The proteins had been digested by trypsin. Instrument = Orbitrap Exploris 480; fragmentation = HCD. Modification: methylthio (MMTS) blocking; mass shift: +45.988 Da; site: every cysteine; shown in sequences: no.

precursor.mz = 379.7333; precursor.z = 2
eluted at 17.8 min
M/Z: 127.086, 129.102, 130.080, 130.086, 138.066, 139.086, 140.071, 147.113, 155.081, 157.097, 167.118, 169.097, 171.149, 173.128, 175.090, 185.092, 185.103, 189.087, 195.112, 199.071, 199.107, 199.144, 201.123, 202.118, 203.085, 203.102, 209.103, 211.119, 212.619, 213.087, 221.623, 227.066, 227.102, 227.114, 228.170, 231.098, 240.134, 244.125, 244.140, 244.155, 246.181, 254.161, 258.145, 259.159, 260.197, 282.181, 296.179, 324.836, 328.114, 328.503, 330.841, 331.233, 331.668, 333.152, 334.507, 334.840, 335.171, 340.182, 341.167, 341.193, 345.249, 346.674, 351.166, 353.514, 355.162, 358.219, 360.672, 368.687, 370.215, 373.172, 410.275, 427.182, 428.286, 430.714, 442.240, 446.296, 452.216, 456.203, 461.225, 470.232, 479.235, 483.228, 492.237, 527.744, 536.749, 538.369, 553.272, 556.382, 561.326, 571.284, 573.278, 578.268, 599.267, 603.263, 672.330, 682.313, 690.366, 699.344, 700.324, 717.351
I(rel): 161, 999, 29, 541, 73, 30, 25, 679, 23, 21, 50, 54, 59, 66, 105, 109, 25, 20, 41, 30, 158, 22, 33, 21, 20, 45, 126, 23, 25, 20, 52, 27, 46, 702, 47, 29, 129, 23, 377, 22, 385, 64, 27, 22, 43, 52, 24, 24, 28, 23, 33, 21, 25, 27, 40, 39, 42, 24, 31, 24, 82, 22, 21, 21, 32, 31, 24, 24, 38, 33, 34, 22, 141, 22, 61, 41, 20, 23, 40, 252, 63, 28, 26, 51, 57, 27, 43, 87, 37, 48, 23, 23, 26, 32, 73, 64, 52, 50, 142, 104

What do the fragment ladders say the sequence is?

At charge 2+, a precursor m/z of 379.7333 gives a neutral mass of 757.452 Da.

y ions in order from the C-terminus, measured from water plus a proton (19.018):
y1 147.113: +128.095 = K
y2 260.197: +113.084 = L/I
y3 331.233: +71.036 = A
y4 428.286: +97.053 = P
y5 556.382: +128.096 = K
Step from the last y ion to MH+: 202.08 = a gap consistent with A + M, or D + S, or T + T

The steps fix {202.08}KPALK, where a mass stands for residues that they leave open. Leu and Ile weigh the same, so both are written L.

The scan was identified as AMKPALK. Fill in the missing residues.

202.08 = AM (calculated 202.078)
Whole peptide: calculated 757.452 Da, measured 757.452.

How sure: very strong
Labelled peaks:
y_1+: 147.113
y_2+: 260.197
y_3+: 331.233
y_4+: 428.286
y_5+: 556.382
b_2+: 203.085
y_1-H2O+: 129.102
y_1-NH3+: 130.086
y_4-H2O+: 410.275
a_2+: 175.090
internal-PAL: 282.181
Probable co-eluting peptide: SRPETEKEDTVVK, 4+, precursor 380.20. Ions: b_2+ 244.140, y_2+ 246.181, b_3+ 341.193, y_3+ 345.249, y_4+ 446.296, b_4+ 470.232, y_5+ 561.326, b_5+ 571.284, y_6+ 690.366, b_6+ 700.324